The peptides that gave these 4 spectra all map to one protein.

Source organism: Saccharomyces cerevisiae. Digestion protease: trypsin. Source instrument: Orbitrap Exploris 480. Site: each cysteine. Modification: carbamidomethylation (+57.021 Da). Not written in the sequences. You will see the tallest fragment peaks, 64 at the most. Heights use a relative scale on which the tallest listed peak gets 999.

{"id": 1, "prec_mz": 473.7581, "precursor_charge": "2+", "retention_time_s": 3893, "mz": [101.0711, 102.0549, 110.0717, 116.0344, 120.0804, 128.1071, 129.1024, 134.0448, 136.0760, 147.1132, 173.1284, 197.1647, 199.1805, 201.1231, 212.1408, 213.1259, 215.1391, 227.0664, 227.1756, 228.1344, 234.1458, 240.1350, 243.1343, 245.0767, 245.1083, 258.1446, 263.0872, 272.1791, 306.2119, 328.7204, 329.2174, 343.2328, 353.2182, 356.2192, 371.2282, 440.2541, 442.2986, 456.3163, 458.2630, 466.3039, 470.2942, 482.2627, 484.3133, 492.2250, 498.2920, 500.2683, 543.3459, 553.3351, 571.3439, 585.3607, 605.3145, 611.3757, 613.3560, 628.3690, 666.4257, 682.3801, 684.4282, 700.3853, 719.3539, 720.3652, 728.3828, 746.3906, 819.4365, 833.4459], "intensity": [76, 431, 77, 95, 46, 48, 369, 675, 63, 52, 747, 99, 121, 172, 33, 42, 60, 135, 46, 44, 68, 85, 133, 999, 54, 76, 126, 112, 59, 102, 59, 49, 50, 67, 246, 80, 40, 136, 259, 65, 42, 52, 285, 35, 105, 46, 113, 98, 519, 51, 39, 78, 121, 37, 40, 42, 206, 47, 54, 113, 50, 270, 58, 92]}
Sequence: TVKELIED - secure, 99%
Fragment annotation:
ion	m/z
imm(E)	102.05
y1-H2O	116.03
y1	134.04
a2	173.13
internal-LI-CO	199.18
b2	201.12
internal-EL-CO	215.14
internal-LI	227.18
internal-KE-H2O	240.14
internal-EL	243.13
y2-H2O	245.08
internal-KE	258.14
y2	263.09
b3	329.22
internal-KEL-H2O	353.22
internal-ELI	356.22
internal-KEL	371.23
b4-H2O	440.25
b4	458.26
internal-VKEL	470.29
internal-KELI	484.31
a5	543.35
b5-H2O	553.34
b5	571.34
b6	684.43
y6-H2O	728.38
y6	746.39

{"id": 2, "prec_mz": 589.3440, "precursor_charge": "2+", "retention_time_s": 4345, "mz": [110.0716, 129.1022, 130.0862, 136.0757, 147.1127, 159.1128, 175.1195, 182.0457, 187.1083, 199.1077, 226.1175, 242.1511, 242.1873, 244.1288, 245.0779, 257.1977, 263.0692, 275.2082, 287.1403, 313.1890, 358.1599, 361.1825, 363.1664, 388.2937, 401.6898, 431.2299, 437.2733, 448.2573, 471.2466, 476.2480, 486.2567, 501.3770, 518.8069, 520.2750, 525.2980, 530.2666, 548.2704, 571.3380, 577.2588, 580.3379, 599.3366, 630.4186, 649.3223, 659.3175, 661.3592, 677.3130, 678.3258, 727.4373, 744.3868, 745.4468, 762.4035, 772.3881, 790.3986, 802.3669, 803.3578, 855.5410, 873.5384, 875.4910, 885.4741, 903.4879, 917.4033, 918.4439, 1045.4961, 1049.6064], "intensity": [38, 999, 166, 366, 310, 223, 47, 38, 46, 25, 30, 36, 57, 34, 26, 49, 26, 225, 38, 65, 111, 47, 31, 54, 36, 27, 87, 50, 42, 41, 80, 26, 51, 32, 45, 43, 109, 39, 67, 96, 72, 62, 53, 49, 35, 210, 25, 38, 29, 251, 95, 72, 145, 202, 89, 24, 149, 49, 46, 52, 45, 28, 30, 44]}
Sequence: [+27.9949]-LYKDEIIKK - probable, 85% / anything else - outside chance, 15%
Fragment annotation:
ion	m/z
y1-H2O	129.10
y1-NH3	130.09
imm(Y)	136.08
y1	147.11
internal-IK	242.19
internal-KD	244.13
internal-DE	245.08
y2-H2O	257.20
y2	275.21
b2-H2O	287.14
internal-DEI	358.16
y3	388.29
y7 2+	437.27
internal-DEII	471.25
internal-KDEI	486.26
y4	501.38
y8 2+	518.81
a4	520.28
b4-H2O	530.27
b4	548.27
parent-H2O 2+	580.34
y5	630.42
a5	649.32
b5	677.31
y6-H2O	727.44
y6	745.45
a6	762.40
b6-H2O	772.39
b6	790.40
y7-H2O	855.54
y7	873.54
a7	875.49
b7-H2O	885.47
b7	903.49

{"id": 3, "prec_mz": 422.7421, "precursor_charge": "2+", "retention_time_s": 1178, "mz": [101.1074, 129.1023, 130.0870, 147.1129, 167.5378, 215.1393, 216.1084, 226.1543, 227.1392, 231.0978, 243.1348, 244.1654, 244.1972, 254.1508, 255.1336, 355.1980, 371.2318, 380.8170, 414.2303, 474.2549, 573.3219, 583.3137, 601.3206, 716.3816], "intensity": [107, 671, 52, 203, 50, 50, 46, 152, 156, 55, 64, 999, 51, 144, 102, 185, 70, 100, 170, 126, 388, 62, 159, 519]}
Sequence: KE[+14.0157]VTEPK - probable, 90%
Fragment annotation:
ion	m/z
a1	101.11
y1-H2O	129.10
y1-NH3	130.09
y1	147.11
internal-E[+14.0157]V-CO	215.14
y2-H2O	226.15
y2-NH3	227.14
internal-TE	231.10
internal-E[+14.0157]V	243.13
y2	244.17
b2-H2O	254.15
b2-NH3	255.13
y3-H2O	355.20
b3	371.23
parent-NH3 2+	414.23
y4	474.25
y5	573.32
b5-H2O	583.31
b5	601.32
y6	716.38

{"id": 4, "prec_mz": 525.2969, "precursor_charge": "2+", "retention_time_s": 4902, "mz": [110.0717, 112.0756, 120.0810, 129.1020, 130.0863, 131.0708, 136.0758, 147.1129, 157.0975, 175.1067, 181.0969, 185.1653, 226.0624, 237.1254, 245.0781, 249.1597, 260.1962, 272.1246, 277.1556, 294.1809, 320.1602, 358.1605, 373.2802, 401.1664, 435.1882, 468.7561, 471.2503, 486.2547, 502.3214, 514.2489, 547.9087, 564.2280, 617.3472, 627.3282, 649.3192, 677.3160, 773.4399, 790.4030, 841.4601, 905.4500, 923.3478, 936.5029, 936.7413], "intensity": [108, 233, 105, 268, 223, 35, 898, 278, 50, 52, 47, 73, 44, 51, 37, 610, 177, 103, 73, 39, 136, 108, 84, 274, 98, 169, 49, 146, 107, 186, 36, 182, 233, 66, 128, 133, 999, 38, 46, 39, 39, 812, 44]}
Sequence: LYK[+27.9949]DEIIK - probable, 90%
Fragment annotation:
ion	m/z
y1-H2O	129.10
y1-NH3	130.09
imm(Y)	136.08
y1	147.11
internal-DE	245.08
a2	249.16
y2	260.20
internal-K[+27.9949]D	272.12
b2	277.16
internal-YK[+27.9949]	320.16
internal-DEI	358.16
y3	373.28
internal-K[+27.9949]DE	401.17
internal-YK[+27.9949]D	435.19
y7 2+	468.76
y4	502.32
internal-K[+27.9949]DEI	514.25
internal-YK[+27.9949]DE	564.23
y5	617.35
a5	649.32
b5	677.32
y6	773.44
b6	790.40
y7	936.50

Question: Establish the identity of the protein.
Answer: Dihydrolipoyllysine-residue succinyltransferase component of 2-oxoglutarate dehydrogenase complex, mitochondrial (KGD2, P19262).

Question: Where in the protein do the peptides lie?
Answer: KEVTEPK (200-206), LYKDEIIK (278-285), LYKDEIIKK (278-286), TVKELIED (449-456).

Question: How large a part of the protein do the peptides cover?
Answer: The peptides cover 24 of the 463 residues, i.e. 5%.